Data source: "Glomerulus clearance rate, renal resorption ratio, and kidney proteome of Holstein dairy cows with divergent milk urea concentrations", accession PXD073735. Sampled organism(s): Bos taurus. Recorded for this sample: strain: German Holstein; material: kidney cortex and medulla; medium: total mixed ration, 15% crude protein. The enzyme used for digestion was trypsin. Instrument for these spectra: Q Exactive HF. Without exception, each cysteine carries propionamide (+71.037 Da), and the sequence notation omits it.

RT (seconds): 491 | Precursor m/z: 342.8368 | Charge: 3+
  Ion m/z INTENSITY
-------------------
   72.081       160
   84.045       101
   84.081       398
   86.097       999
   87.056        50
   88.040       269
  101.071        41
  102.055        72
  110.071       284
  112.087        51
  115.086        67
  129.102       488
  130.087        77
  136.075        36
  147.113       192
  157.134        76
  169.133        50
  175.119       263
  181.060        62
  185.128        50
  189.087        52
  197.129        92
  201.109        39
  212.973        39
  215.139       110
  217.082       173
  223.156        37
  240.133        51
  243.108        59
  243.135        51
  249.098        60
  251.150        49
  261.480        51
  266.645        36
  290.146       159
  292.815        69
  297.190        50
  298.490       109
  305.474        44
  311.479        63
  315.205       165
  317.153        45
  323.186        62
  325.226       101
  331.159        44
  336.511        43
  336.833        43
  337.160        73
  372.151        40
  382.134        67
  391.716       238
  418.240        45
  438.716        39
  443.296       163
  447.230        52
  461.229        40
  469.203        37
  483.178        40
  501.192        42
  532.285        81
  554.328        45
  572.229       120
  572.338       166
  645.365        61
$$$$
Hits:
#1 DEHLNKDR (very high)
Modified residues: none
Calculated mass: 1025.4890 Da
Precursor mass error: -0.4 ppm
Intensity explained: 53%
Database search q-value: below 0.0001
Protein match: 5'-deoxynucleotidase HDDC2 (HDDC2, Q0P565)
Protein positions: 63-70
Taxon: Bos taurus
Residues whose order the peaks leave open: D1-E2
Explained peaks:
mz,ion
175.119,y1
290.146,y2
418.240,y3
532.285,y4
266.645,y4²⁺
645.365,y5
323.186,y5²⁺
391.716,y6²⁺
261.480,y6³⁺
382.134,b3
201.109,y3-NH3²⁺
447.230,y7-H2O²⁺
88.040,a1
217.082,a2
336.833,precursor-H2O³⁺
337.160,precursor-NH3³⁺
223.156,int(HL-CO)
251.150,int(HL)
84.045,E-H2O immonium
84.081,K-NH3 immonium
86.097,L/I immonium
87.056,N immonium
102.055,E immonium
110.071,H immonium
112.087,R-NH3 immonium